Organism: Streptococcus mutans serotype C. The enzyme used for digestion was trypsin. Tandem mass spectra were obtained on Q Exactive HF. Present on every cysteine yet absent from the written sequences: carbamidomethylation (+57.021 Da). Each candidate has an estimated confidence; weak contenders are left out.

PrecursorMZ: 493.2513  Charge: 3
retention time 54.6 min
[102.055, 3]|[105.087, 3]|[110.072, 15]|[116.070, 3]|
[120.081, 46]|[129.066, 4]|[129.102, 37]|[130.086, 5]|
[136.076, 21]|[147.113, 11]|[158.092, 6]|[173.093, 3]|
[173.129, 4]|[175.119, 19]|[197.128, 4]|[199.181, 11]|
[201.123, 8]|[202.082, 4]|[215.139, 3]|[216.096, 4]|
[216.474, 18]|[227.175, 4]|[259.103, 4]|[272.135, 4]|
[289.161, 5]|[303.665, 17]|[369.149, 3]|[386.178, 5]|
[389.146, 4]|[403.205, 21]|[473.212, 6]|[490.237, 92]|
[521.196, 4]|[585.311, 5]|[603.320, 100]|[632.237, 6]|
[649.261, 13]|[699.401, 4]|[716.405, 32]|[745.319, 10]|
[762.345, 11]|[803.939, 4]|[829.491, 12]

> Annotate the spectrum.
175.119 (y1+ +R) | 289.161 (y3+ +GG) | 403.205 (y4+ +N) | 490.237 (y5+ +S) | 603.320 (y6+ +L) | 716.405 (y7+ +L) | 829.491 (y8+ +L) | 521.196 (b5+) | 649.261 (b6+ +Q) | 762.345 (b7+ +L) | 158.092 (y1-NH3+) | 272.135 (y3-NH3+) | 386.178 (y4-NH3+) | 473.212 (y5-NH3+) | 585.311 (y6-H2O+) | 632.237 (b6-NH3+) | 745.319 (b7-NH3+) | 173.129 (int(LS-CO)) | 199.181 (int(LL-CO)) | 201.123 (int(LS)) | 202.082 (int(NS)) | 216.096 (int(SQ)) | 227.175 (int(LL)) | 259.103 (int(GNS)) | 120.081 (imm F)

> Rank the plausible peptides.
{"FDGNSQLLLSNGGR": "near certain"}

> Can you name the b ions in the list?
b5, b6 and b7.

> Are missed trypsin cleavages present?
Missed sites: 0.

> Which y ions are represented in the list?
y1, y3, y4, y5, y6, y7 and y8.